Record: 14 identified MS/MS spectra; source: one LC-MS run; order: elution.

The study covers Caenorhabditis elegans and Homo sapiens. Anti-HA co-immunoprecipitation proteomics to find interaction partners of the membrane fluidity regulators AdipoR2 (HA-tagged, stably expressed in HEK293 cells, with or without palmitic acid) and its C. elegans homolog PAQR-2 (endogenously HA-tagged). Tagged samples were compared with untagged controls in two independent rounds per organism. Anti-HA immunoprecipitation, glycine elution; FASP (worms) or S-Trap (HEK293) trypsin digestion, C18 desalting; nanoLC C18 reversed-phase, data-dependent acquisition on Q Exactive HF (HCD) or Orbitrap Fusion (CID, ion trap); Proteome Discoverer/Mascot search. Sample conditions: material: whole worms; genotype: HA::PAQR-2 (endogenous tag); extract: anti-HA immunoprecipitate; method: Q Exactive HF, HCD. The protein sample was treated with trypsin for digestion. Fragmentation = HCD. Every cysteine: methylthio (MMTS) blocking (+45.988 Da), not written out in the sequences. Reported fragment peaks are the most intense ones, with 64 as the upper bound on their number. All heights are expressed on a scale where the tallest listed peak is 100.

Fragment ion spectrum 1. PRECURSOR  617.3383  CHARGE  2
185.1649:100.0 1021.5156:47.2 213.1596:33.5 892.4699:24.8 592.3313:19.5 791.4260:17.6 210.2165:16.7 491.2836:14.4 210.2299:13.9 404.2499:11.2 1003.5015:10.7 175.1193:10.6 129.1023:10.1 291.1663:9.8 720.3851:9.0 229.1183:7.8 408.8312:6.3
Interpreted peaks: y3 +GSK (291.1663), y4 +L (404.2499), y5 +S (491.2836), y6 +T (592.3313), y7 +Q (720.3851), y8 +A (791.4260), y9 +T (892.4699), y10 +E (1021.5156), b2 +LV (213.1596), y1-H2O (129.1023), y10-H2O (1003.5015), a2 (185.1649), internal-VE (229.1183)
Call: LVETAQTSLGSK
Confidence: 0.99
PTMs: none
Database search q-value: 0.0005
Neutral mass: 1232.662 Da
Order taken from the database: L1-V2, G10-K12

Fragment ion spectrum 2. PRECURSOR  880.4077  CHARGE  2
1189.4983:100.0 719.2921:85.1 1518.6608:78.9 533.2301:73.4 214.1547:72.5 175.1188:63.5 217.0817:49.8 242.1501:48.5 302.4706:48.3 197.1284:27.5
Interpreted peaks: y1 +R (175.1188), y4 +NED (533.2301), y6 +AD (719.2921), y10 (1189.4983), y13 +SEL (1518.6608), b2 +QL (242.1501), a2 (214.1547), internal-SE (217.0817)
Call: QLSELNDQLADNEDR
Confidence: 0.90
PTMs: none
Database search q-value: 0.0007
Neutral mass: 1758.801 Da
Order taken from the database: Q1-L2, S3-L5, N6-L9, A10-D11, N12-D14

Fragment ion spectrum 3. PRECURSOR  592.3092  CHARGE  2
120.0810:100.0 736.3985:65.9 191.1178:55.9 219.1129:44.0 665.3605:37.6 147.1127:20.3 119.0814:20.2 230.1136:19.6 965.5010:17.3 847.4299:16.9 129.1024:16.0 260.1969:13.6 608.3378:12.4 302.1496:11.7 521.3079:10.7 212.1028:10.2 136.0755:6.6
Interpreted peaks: y1 +K (147.1127), y2 +L (260.1969), y5 +GGF (521.3079), y6 +S (608.3378), y7 +G (665.3605), y8 +A (736.3985), y10 +TQ (965.5010), b2 +FA (219.1129), y1-H2O (129.1024), y9-NH3 (847.4299), b3-H2O (302.1496), a2 (191.1178), internal-TQ-H2O (212.1028), internal-TQ (230.1136), Imm-F (120.0810)
Call: FATQAGSGGFLK
Confidence: 0.99
PTMs: none
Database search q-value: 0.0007
Neutral mass: 1182.604 Da
Order taken from the database: F1-A2, T3-Q4, G8-F10

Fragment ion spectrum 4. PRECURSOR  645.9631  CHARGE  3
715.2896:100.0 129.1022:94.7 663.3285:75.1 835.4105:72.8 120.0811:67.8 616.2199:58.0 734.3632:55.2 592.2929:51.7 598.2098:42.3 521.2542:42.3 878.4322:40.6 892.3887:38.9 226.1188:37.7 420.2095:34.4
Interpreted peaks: y4 (420.2095), y5 +T (521.2542), y6 +A (592.2929), y7 +A (663.3285), y8 +A (734.3632), y9 +T (835.4105), b5 (616.2199), b6 +V (715.2896), y1-H2O (129.1022), b5-H2O (598.2098)
Call: CHDTLVVDTATAAATSGEK
Confidence: 0.90
PTMs: only the fixed ones
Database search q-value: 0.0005
Neutral mass: 1934.867 Da
Order taken from the database: C1-L5, V7-A10, S16-K19

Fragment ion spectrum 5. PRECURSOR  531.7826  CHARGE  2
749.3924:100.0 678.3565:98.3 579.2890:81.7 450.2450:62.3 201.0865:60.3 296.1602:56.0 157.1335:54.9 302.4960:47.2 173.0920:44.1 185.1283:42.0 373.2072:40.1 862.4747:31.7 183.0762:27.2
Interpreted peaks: y4 (450.2450), y5 +E (579.2890), y6 +V (678.3565), y7 +A (749.3924), y8 +L (862.4747), b2 +EA (201.0865), b2-H2O (183.0762), b3-H2O (296.1602), a2 (173.0920), internal-AL-CO (157.1335), internal-AL (185.1283)
Call: EALAVEAFGR
Confidence: 0.99
PTMs: none
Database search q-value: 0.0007
Neutral mass: 1061.551 Da
Order taken from the database: E1-A2, A7-R10

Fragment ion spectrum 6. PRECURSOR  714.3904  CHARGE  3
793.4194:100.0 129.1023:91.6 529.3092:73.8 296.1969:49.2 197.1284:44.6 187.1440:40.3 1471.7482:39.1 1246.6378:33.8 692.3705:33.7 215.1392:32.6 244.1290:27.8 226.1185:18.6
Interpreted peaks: y5 (529.3092), y6 +Y (692.3705), y7 +T (793.4194), y11 (1246.6378), y14 +PGA (1471.7482), b2 +IT (215.1392), b2-H2O (197.1284), b3-H2O (296.1969), a2 (187.1440), internal-PGA (226.1185), internal-DK (244.1290)
Call: ITVIDKPGAPENITYPAVSR
Confidence: 0.90
PTMs: none
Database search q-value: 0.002
Neutral mass: 2140.149 Da
Order taken from the database: I1-T2, V3-K6, P7-A9, P10-I13, P16-R20

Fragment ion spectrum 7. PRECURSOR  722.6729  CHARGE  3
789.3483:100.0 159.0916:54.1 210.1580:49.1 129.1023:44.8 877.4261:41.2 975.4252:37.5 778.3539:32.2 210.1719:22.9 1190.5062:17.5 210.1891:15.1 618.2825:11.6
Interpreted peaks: y5 (618.2825), y7 +GN (789.3483), y8 +W (975.4252), y10 +TN (1190.5062), b8 (778.3539), b9 +V (877.4261), b2-H2O (210.1580), Imm-W (159.0916)
Call: KVVGCSSAVVTNWGNEEQGR
Confidence: 0.90
PTMs: only the fixed ones
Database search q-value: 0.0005
Neutral mass: 2164.997 Da
Order taken from the database: K1-A8, T11-N12, G14-N15, E16-R20

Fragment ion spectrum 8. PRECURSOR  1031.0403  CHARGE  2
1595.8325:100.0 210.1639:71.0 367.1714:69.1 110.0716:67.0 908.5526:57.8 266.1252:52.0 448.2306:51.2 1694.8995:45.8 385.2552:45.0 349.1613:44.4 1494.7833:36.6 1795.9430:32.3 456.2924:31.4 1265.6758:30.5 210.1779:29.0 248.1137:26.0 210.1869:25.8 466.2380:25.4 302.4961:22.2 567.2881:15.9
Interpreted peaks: y3 +PLR (385.2552), y4 +A (456.2924), y8 (908.5526), y11 +NNE (1265.6758), y13 +TQ (1494.7833), y14 +T (1595.8325), y15 +V (1694.8995), y16 +T (1795.9430), b3 +GAH (266.1252), b4 +T (367.1714), b5 +V (466.2380), b6 +T (567.2881), b3-H2O (248.1137), b4-H2O (349.1613), b5-H2O (448.2306), Imm-H (110.0716)
Call: GAHTVTTQNNEPELLAPLR
Confidence: 0.90
PTMs: none
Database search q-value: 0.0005
Neutral mass: 2060.066 Da
Order taken from the database: G1-H3, T7-Q8, N9-E11, P12-L15, P17-R19

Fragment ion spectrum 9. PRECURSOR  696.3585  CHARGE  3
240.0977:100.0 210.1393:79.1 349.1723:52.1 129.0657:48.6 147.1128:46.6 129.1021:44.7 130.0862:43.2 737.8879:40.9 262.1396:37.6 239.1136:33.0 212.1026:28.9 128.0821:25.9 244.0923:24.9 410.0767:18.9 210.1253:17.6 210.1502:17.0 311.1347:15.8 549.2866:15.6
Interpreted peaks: y1 +K (147.1128), y2 +D (262.1396), y3 +S (349.1723), y5 +SL (549.2866), y13 2+ (737.8879), y1-H2O (129.1021), y1-NH3 (130.0862), b2-H2O (239.1136), b2-NH3 (240.0977), b3-NH3 (311.1347), internal-ADG (244.0923)
Call: QQADGLIIDRVEAESLSDK
Confidence: 0.90
PTMs: none
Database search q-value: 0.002
Neutral mass: 2086.054 Da
Order taken from the database: Q1-L6, I7-E14, S15-L16

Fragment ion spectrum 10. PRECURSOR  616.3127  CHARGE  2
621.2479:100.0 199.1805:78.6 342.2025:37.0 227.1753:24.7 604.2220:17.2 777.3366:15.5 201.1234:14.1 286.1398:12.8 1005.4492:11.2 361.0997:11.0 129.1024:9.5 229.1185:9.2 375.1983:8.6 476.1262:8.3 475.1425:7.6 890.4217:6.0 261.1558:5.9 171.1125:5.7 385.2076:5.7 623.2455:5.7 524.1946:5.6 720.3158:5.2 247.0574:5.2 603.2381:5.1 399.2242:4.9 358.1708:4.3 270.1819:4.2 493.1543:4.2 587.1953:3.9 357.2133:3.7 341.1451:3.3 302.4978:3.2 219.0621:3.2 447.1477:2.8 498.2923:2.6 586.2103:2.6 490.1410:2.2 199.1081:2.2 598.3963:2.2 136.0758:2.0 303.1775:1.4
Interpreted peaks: y2 +NK (261.1558), y3 +N (375.1983), y4 +C (524.1946), y5 +P (621.2479), y6 +V (720.3158), y7 +G (777.3366), y8 +I (890.4217), y9 +D (1005.4492), b2 +LI (227.1753), b3 +D (342.2025), y1-H2O (129.1024), y3-NH3 (358.1708), y5-NH3 (604.2220), a2 (199.1805), internal-IG (171.1125), internal-ID-CO (201.1234), internal-PC-CO (219.0621), internal-ID (229.1185), internal-PC (247.0574), internal-IGV (270.1819), internal-DIG (286.1398), internal-PCN (361.0997), internal-DIGV (385.2076), internal-IDIG (399.2242), internal-PCNN (475.1425)
Call: LIDIGVPCNNK
Confidence: 0.99
PTMs: only the fixed ones
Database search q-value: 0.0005
Neutral mass: 1230.611 Da
Order taken from the database: N10-K11

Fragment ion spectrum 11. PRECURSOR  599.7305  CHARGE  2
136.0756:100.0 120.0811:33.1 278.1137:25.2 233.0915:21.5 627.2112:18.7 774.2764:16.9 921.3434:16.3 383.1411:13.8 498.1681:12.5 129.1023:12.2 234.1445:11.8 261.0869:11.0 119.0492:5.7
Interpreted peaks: y2 +SK (234.1445), y3 +C (383.1411), y4 +D (498.1681), y5 +E (627.2112), y6 +F (774.2764), y7 +F (921.3434), b2 +YN (278.1137), y1-H2O (129.1023), b2-NH3 (261.0869), Imm-F (120.0811), Imm-Y (136.0756)
Call: YNFFEDCSK
Confidence: 0.99
PTMs: only the fixed ones
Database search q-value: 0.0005
Neutral mass: 1197.446 Da
Order taken from the database: Y1-N2, S8-K9

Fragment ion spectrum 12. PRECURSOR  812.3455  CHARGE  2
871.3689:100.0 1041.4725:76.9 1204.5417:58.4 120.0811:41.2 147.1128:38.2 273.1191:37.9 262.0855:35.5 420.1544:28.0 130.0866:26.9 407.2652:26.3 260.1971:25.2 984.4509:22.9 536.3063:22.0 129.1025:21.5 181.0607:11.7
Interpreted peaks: y1 +K (147.1128), y2 +L (260.1971), y3 +F (407.2652), y4 +E (536.3063), y7 +GCE (871.3689), y8 +I (984.4509), y9 +G (1041.4725), y10 +Y (1204.5417), b3 +ASN (273.1191), b4 +M(+15.99) (420.1544), y1-H2O (129.1025), y1-NH3 (130.0866), internal-NM(+15.99) (262.0855), Imm-F (120.0811)
Call: ASNM(+15.99)YGIGCEEFLK
Confidence: 0.99
PTMs: oxidation on M4
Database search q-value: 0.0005
Neutral mass: 1622.676 Da
Order taken from the database: A1-N3, G8-E10

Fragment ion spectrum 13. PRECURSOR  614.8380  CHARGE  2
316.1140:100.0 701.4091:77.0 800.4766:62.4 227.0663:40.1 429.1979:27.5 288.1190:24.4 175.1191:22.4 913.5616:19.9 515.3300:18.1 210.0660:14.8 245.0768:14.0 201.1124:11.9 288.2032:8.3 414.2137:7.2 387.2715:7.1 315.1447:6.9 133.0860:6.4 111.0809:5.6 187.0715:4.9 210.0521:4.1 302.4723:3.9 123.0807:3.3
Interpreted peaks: y1 +R (175.1191), y2 +I (288.2032), y3 +V (387.2715), y4 +Q (515.3300), y5 +W (701.4091), y6 +V (800.4766), y7 +L (913.5616), b2 +(+42.01)-SD (245.0768), b3 +A (316.1140), b4 +L (429.1979), b2-H2O (227.0663), a3 (288.1190), internal-DA (187.0715), internal-WQ (315.1447), internal-VWQ (414.2137)
Call: (+42.01)-SDALVWQVIR
Confidence: 0.99
PTMs: acetylation on the N-terminus
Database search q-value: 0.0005
Neutral mass: 1227.661 Da
Order taken from the database: S1-D2

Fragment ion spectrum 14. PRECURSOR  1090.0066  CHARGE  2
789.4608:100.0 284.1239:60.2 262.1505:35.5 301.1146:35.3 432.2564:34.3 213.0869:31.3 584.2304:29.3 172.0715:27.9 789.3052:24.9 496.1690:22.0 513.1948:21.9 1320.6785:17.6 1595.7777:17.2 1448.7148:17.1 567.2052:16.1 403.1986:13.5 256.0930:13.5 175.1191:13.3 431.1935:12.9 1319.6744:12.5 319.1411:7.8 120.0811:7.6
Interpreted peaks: y1 +R (175.1191), y2 +S (262.1505), y4 +GI (432.2564), y7 +PFL (789.4608), y12 (1319.6744), y13 +E (1448.7148), y14 +F (1595.7777), b3 +(+42.01)-SGN (301.1146), b5 +PD (513.1948), b6 +A (584.2304), b5-NH3 (496.1690), b6-NH3 (567.2052), internal-GN (172.0715), internal-PD (213.0869), internal-PDA (284.1239), internal-PDAF (431.1935), Imm-F (120.0811), y12 iso1 (1320.6785)
Call: (+42.01)-SGNPDAFENDPGFPFLGISR
Confidence: 0.90
PTMs: acetylation on the N-terminus
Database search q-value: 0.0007
Neutral mass: 2177.999 Da
Order taken from the database: S1-N3, P4-D5, N9-F13, P14-L16, G17-I18